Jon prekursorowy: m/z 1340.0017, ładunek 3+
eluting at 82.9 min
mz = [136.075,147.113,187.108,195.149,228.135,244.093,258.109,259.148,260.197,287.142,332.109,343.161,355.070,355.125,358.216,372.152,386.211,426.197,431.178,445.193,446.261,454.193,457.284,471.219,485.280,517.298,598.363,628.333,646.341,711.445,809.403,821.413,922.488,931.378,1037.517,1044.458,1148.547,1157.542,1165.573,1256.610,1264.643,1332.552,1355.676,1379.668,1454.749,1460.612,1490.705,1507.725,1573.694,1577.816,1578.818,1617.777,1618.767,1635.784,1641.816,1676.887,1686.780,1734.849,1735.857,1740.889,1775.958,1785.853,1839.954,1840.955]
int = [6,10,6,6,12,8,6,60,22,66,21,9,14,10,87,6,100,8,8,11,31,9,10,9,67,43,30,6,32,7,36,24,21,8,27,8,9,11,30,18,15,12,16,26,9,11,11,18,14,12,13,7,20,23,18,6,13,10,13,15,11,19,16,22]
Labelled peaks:
147.113 → y1 +K
260.197 → y2 +L
446.261 → y4 +GE
517.298 → y5 +A
646.341 → y6 +E
809.403 → y7 +Y
922.488 → y8 +L
1037.517 → y9 +D
1165.573 → y10 +Q
1264.643 → y11 +V
1379.668 → y12 +D
1507.725 → y13 +Q
1635.784 → y14 +Q
1734.849 → y15 +V
287.142 → b2 +(+42.01)-ML
386.211 → b3 +V
485.280 → b4 +V
598.363 → b5 +L
711.445 → b6 +L
1641.816 → b14
821.413 → b14²⁺
1740.889 → b15 +V
1839.954 → b16 +V
628.333 → y6-H2O
1148.547 → y10-NH3
1490.705 → y13-NH3
1617.777 → y14-H2O
1618.767 → y14-NH3
358.216 → a3
457.284 → a4
187.108 → internal VS
228.135 → internal VQ
244.093 → internal QD
258.109 → internal EAG
332.109 → internal SED
343.161 → internal QDV
372.152 → internal QQD
431.178 → internal VSED
445.193 → internal SEDL
471.219 → internal VQQD
136.075 → Y immonium
1735.857 → y15 isotope
1840.955 → b16 isotope
Likeliest peptide: (+42.01)-MLVVLLQGTREEDDVVSEDLVQQDVQDLYEAGELK
Estimated confidence: 0.99
Chemical formula: C173H281N43O64S; Calculated monoisotopic mass: 4016.9776 Da; Precursor error: +1.4 ppm; Intensity explained: 77%; Backbone bonds with an ion: 22 of 34; Protein: Annexin A6 (ANXA6, P08133); Protein positions: 157-191; Organism: Homo sapiens; Measured neutral mass: 4016.983 Da

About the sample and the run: The sample comes from Homo sapiens. The sample: clinical group: histologically normal; time: fetal; material: heart; extract: SDS-PAGE gel protein fractionation; method: gel fractionation, LTQ Orbitrap Velos; fraction: 12. Proteins were subjected to digestion with trypsin. Fragment ions were generated by HCD.